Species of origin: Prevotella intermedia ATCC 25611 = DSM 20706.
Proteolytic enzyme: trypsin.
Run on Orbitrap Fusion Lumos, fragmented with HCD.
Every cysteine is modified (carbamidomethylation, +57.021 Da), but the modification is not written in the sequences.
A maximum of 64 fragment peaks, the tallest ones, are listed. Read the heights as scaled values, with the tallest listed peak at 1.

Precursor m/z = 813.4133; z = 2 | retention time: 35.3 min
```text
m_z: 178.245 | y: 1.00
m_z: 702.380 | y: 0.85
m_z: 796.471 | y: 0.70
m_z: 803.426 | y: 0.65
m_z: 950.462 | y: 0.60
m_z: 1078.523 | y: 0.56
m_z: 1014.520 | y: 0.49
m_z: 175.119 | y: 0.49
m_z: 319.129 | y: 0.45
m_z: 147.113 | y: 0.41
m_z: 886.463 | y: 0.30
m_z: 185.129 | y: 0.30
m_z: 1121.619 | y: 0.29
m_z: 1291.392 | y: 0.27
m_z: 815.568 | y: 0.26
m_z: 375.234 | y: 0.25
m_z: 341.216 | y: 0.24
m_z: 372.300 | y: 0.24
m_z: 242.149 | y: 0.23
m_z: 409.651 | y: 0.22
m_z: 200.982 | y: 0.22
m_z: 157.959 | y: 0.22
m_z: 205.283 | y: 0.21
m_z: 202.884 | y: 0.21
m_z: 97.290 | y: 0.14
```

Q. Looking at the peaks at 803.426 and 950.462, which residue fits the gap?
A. The gap is 147.036, which matches methionine (M) with oxidation, residue mass 147.035.

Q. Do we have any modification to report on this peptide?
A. Reportable modification: yes; oxidation on M7.

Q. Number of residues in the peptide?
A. It contains 14 residues.

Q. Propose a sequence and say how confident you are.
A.
* IASYLQM[+15.9949]TPETLSR: very strong

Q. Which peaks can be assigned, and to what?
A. 175.12 y1+ | 185.13 b2+ | 375.23 y3+ | 702.38 y6+ | 803.43 y7+ | 886.46 y8-CH4SO+ | 950.46 y8+ | 1014.52 y9-CH4SO+ | 1078.52 y9+

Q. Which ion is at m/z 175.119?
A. m/z 175.119: y1+, the last residue (R), charge 1+.

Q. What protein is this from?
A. Crp/Fnr family transcriptional regulator (CLI71_08375, A0A0H5B0K2), residues 176 to 189; number of other genes with the same peptide: 1.

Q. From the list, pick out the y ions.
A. y1, y3, y6, y7, y8 and y9.